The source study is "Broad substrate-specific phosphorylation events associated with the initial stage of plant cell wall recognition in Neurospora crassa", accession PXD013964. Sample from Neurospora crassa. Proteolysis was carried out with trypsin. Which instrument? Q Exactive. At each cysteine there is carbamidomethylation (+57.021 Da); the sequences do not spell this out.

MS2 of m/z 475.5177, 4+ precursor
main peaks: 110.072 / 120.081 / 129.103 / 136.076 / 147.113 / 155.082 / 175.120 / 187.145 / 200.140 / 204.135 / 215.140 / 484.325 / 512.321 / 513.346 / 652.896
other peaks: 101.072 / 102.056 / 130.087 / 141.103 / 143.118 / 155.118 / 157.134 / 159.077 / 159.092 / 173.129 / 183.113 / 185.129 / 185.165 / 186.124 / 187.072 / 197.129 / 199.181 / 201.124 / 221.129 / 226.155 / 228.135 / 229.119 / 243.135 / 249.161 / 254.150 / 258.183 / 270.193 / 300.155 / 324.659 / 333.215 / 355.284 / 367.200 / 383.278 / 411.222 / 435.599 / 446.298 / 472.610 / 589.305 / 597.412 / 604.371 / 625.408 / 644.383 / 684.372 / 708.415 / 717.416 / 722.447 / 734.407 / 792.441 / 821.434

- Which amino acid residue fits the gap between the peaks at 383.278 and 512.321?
  The difference is 129.043, which corresponds to glutamate (E), residue mass 129.043.

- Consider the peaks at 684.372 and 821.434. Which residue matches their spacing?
  The interval measures 137.062 and matches histidine (H), residue mass 137.059.

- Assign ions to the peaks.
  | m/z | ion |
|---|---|
| 147.11 | y1 +K |
| 204.14 | y2 +G |
| 367.20 | y3 +Y |
| 684.37 | y6 +GLF |
| 821.43 | y7 +H |
| 411.22 | y7++ |
| 589.31 | y11++ |
| 270.19 | b2 +RL |
| 383.28 | b3 +I |
| 512.32 | b4 +E |
| 625.41 | b5 +I |
| 129.10 | y1-H2O |
| 130.09 | y1-NH3 |
| 186.12 | y2-H2O |
| 355.28 | a3 |
| 484.33 | a4 |
| 597.41 | a5 |
| 228.14 | internal-GVA |
| 254.15 | internal-PGV |
| 300.16 | internal-VAE |
| 102.06 | imm. E |
| 110.07 | imm. H |
| 120.08 | imm. F |
| 136.08 | imm. Y |

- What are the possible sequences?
  - RLIEIPGVAEHGLFYGK (prob. 0.99)

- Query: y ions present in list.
  y1, y2, y3, y6, y7 and y11.

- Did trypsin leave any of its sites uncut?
  Missed sites: 1, after R1.